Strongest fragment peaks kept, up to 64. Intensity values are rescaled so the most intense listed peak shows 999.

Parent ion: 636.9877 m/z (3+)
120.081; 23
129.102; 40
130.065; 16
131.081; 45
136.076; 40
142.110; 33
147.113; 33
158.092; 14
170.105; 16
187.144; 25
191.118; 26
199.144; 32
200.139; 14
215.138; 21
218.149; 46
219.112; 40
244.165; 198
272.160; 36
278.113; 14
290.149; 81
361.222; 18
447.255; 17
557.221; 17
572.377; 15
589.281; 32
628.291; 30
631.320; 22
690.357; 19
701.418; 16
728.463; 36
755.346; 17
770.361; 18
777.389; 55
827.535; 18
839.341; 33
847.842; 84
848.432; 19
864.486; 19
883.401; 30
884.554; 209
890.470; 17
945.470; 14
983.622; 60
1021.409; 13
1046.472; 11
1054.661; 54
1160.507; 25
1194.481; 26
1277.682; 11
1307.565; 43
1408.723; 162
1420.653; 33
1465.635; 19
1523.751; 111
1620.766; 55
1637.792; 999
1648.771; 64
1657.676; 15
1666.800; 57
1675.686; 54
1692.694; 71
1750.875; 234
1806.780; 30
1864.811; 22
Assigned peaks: 147.113 is y1 +K; 218.149 is y2 +A; 572.377 is y5 +QLI; 701.418 is y6 +E; 864.486 is y7 +Y; 1277.682 is y10 +RQE; 1408.723 is y11 +M; 1523.751 is y12 +D; 1637.792 is y13 +N; 1750.875 is y14 +L; 272.160 is b2 +[+57.0215]-TL; 1465.635 is b11; 129.102 is y1-H2O; 200.139 is y2-H2O; 1620.766 is y13-NH3; 770.361 is b6-H2O; 131.081 is a1; 244.165 is a2; 136.076 is immonium Y
Ranked matches: {"[+57.0215]-TLNDMRQEYEQLIAK": "moderate, 80%", "none of these": "very weak, 20%"}
Observed mass: 1907.941 Da

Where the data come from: The sample was obtained from Mus musculus. Short-term expanded CD4+ T cells were lysed in n-dodecyl-β-maltoside buffer. Affinity purification was on Strep-Tactin beads with D-biotin elution, then tryptic digestion. Analysis was on an Orbitrap Fusion Lumos using DDA HCD for the spectral library and SWATH-MS for quantification. Recorded for this sample: material: CD4+ effector T cells; extract: Strep-Tactin affinity purification of PD-1 complexes. Peptides were produced with trypsin as the protease. Which instrument? Orbitrap Fusion Lumos. Fragment m/z values are singly charged equivalents where a charge could be assigned, and as recorded otherwise.